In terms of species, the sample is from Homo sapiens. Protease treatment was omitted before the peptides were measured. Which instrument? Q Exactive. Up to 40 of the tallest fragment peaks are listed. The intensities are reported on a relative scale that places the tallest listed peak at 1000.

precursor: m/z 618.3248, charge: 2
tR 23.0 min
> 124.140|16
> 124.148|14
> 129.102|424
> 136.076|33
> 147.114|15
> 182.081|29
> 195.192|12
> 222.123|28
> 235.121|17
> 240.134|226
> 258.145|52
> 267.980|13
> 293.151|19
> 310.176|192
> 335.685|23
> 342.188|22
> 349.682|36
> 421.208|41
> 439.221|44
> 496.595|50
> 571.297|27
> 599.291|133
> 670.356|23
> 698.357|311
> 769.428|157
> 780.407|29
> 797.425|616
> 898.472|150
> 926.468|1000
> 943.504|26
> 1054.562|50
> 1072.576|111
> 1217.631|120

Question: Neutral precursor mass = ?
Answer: That works out to 1234.635 Da: (m/z − 1.00728) × 2.

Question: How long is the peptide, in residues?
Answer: Length: 10 residues.

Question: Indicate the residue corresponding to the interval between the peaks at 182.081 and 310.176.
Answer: The spacing of 128.095 matches lysine (K), whose residue mass is 128.095.

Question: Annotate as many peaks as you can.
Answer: 136.076: Imm-Y, 182.081: y1, 240.134: internal EK-18, 258.145: internal EK, 293.151: y2-17, 310.176: y2, 342.188: b3, 349.682: b6^2+, 421.208: y3-18, 439.221: y3, 571.297: a5, 599.291: b5, 698.357: b6, 769.428: a7, 797.425: b7, 898.472: a8, 926.468: b8, 1054.562: b9

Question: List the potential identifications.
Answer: NARQEVVEKY
Confidence: 0.99

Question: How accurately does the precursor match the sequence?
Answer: The mass error is +3.6 ppm, as the calculated m/z is 618.3226.

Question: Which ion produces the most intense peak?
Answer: The peak at m/z 926.468 is b8: the first 8 residues (NARQEVVE), charge 1+.

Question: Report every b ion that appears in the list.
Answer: b3, b5, b6, b7, b8 and b9.

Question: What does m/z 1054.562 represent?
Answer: Peak m/z 1054.562 -> b9: the first 9 residues (NARQEVVEK), charge 1+.